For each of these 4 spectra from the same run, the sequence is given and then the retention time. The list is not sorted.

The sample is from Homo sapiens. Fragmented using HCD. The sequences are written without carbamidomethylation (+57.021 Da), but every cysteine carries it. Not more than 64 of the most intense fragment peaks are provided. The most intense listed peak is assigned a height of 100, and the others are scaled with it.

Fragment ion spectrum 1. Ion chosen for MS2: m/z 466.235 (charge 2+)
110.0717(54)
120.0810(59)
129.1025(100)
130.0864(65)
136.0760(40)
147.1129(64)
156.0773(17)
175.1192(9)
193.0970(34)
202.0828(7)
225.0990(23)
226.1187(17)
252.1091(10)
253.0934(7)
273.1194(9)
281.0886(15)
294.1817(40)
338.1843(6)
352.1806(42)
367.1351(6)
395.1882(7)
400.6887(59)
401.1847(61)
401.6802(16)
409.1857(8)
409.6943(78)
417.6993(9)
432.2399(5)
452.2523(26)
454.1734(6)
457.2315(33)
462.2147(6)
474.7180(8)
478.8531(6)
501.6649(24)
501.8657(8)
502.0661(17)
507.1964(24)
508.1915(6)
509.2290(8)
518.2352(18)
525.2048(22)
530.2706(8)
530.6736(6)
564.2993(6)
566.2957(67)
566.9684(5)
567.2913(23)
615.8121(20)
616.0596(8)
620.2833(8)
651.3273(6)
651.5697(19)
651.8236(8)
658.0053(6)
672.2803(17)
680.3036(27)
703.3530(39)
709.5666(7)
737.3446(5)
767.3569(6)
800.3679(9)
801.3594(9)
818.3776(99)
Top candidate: IN[Deamidated]HNSAFK (very strong)
Peak annotations: 129.1025 y1-H2O | 818.3776 y7 | 409.6943 y7++ | 566.2957 y5 | 130.0864 y1-NH3 | 147.1129 y1 | 401.1847 y7-NH3++ | 120.0810 F immonium | 400.6887 y7-H2O++ | 110.0717 H immonium | 352.1806 y6++ | 294.1817 y2 | 703.3530 y6 | 457.2315 parent-H2O++ | 452.2523 y4 | 225.0990 internal N[Deamidated]H-CO | 252.1091 internal HN | 800.3679 y7-H2O | 801.3594 y7-NH3 | 273.1194 internal NSA | 620.2833 b6-H2O | 253.0934 internal N[Deamidated]H | 202.0828 internal NS | 462.2147 b4-H2O | 367.1351 internal N[Deamidated]HN | 338.1843 a3
Eluted at 27.2 min

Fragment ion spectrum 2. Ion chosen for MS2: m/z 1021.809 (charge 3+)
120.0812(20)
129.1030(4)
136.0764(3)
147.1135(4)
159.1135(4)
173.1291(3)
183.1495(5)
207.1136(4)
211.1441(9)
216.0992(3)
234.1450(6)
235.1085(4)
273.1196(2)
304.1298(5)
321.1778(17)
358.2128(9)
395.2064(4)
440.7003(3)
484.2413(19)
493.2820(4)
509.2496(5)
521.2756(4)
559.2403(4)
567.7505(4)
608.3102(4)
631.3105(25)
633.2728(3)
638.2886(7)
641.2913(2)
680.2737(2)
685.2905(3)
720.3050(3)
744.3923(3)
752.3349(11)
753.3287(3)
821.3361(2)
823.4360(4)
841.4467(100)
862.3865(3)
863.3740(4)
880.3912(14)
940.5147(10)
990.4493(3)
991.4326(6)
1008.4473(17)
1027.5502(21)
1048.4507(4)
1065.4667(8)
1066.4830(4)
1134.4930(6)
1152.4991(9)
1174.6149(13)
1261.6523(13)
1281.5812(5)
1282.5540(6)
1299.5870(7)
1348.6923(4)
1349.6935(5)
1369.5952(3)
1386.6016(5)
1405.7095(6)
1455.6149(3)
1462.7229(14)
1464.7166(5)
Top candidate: SLGHNENQQGSFSSQGGSSFSVPIFYSSK (very strong)
Peak annotations: 841.4467 y7 | 631.3105 y5 | 1027.5502 y9 | 120.0812 F immonium | 484.2413 y4 | 321.1778 y3 | 1008.4473 b9 | 1462.7229 y14 | 880.3912 b8 | 1174.6149 y10 | 1261.6523 y11 | 752.3349 b7 | 940.5147 y8 | 358.2128 internal PIF | 211.1441 internal PI | 1152.4991 b11 | 1065.4667 b10 | 638.2886 b6 | 1299.5870 b12 | 1405.7095 y13 | 234.1450 y2 | 1134.4930 b11-H2O | 1282.5540 b12-NH3 | 991.4326 b9-NH3 | 183.1495 internal PI-CO | 1281.5812 b12-H2O | 1386.6016 b13 | 1349.6935 y12 isotope | 509.2496 b5 | 207.1136 internal SF-CO | 1348.6923 y12 | 129.1030 y1-H2O | 147.1135 y1 | 521.2756 internal PIFY | 235.1085 internal SF | 1048.4507 b10-NH3 | 823.4360 y7-H2O | 567.7505 b11-H2O++ | 608.3102 internal PIFYS | 863.3740 b8-NH3 | 395.2064 b4 | 136.0764 Y immonium | 1369.5952 b13-NH3 | 990.4493 b9-H2O | 440.7003 b8++ | 862.3865 b8-H2O | 216.0992 internal SQ | 1455.6149 b14-H2O | 744.3923 y6 | 685.2905 b13-NH3++ | 173.1291 a2 | 641.2913 b12-H2O++ | 273.1196 internal QGS
Eluted at 49.1 min

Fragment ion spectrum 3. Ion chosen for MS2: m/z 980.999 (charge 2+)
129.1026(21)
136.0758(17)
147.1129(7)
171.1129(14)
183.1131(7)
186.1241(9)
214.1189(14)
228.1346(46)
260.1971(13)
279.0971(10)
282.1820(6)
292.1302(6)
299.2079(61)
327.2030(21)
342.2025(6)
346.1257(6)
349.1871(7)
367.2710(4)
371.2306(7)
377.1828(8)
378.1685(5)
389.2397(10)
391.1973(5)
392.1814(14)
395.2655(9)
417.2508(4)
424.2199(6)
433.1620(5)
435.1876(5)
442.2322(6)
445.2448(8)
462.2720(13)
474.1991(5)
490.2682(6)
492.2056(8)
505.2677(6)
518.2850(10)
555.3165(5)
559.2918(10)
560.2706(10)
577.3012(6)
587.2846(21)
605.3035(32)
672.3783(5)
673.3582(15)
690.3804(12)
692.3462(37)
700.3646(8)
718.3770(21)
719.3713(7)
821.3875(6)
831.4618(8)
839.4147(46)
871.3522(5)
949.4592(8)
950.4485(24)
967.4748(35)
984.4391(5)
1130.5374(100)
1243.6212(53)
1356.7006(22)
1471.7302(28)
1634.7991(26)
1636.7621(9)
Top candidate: LGGVYDLLYQFSSEELK (very strong)
Peak annotations: 1130.5374 y9 | 299.2079 a4 | 1243.6212 y10 | 228.1346 b3 | 839.4147 y7 | 692.3462 y6 | 967.4748 y8 | 1471.7302 y12 | 1634.7991 y13 | 950.4485 y8-NH3 | 129.1026 y1-H2O | 327.2030 b4 | 587.2846 b6-H2O | 718.3770 b7 | 136.0758 Y immonium | 171.1129 b2 | 214.1189 internal GGV | 392.1814 internal YDL | 260.1971 y2 | 462.2720 a5 | 690.3804 a7 | 518.2850 y4 | 279.0971 internal YD | 389.2397 y3 | 831.4618 b8 | 949.4592 y8-H2O | 377.1828 internal GGVY | 700.3646 b7-H2O | 371.2306 y3-H2O | 147.1129 y1 | 490.2682 b5 | 505.2677 internal YDLL | 342.2025 internal DLL | 292.1302 internal YQ | 346.1257 internal SEE | 378.1685 internal VYD | 435.1876 internal GVYD
Eluted at 61.6 min

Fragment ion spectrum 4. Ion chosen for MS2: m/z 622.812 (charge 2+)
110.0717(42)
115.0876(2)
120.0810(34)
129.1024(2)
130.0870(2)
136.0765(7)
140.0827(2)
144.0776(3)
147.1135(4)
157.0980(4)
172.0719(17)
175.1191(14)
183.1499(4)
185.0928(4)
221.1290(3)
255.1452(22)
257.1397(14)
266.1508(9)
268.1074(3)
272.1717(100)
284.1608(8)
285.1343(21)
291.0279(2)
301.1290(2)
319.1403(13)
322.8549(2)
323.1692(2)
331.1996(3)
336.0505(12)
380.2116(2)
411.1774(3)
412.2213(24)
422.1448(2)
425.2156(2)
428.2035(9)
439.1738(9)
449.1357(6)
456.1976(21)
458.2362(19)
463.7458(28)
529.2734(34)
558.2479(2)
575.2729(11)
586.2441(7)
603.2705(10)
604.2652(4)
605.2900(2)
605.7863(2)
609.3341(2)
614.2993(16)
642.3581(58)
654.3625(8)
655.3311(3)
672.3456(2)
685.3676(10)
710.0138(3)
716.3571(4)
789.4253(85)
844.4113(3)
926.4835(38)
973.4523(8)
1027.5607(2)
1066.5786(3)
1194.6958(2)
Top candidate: NGFHFLAGEPR (very strong)
Peak annotations: 272.1717 y2 | 789.4253 y7 | 642.3581 y6 | 110.0717 H immonium | 926.4835 y8 | 120.0810 F immonium | 529.2734 y5 | 463.7458 y8++ | 255.1452 y2-NH3 | 285.1343 internal FH | 456.1976 b4 | 458.2362 y4 | 172.0719 b2 | 614.2993 parent-NH3++ | 175.1191 y1 | 257.1397 internal FH-CO | 319.1403 b3 | 575.2729 a5 | 603.2705 b5 | 439.1738 b4-NH3 | 428.2035 a4 | 973.4523 b9 | 586.2441 b5-NH3 | 716.3571 b6 | 844.4113 b8 | 144.0776 a2 | 301.1290 b3-H2O
Eluted at 53.8 min